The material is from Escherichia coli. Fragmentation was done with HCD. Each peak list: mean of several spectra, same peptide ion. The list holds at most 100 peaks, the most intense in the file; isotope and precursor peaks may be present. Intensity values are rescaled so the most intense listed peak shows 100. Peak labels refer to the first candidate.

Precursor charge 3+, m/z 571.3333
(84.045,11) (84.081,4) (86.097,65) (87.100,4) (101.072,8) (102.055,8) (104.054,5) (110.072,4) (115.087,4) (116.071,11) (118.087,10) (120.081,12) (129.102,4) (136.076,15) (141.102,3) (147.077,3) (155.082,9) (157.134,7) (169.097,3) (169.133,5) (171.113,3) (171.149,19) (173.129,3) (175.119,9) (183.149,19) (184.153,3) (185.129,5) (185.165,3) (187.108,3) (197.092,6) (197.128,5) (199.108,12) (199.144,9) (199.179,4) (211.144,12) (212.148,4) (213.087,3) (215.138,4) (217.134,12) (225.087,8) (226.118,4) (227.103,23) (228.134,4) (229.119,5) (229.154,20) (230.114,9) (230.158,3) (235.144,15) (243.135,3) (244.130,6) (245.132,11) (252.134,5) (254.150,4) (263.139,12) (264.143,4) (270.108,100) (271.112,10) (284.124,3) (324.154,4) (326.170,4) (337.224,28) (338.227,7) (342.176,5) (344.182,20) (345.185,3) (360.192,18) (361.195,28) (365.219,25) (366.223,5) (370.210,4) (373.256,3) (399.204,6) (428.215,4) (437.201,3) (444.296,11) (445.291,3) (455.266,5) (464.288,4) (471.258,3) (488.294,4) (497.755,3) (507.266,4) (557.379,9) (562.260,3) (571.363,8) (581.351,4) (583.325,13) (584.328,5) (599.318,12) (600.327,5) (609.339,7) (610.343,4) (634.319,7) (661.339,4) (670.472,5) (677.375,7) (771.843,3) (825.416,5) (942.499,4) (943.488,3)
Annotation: 175.119 (y1 +R), 507.266 (y4 +FAN), 677.375 (y6 +GL), 185.129 (b2 +AI), 370.210 (b4 +NA), 157.134 (a2), 86.097 (imm L/I), 120.081 (imm F), 87.100 (imm L/I iso1)
Top candidate: AINAIPGVVTVGLFANR
Conf.: 0.90
PTMs: none; Theoretical neutral mass: 1710.9781 Da; Intensity explained: 13%; Backbone bonds with an ion: 5 of 16; Protein match: Ribose-5-phosphate isomerase A (rpiA, P0A7Z0); Protein positions: 185-201; Taxon: Escherichia coli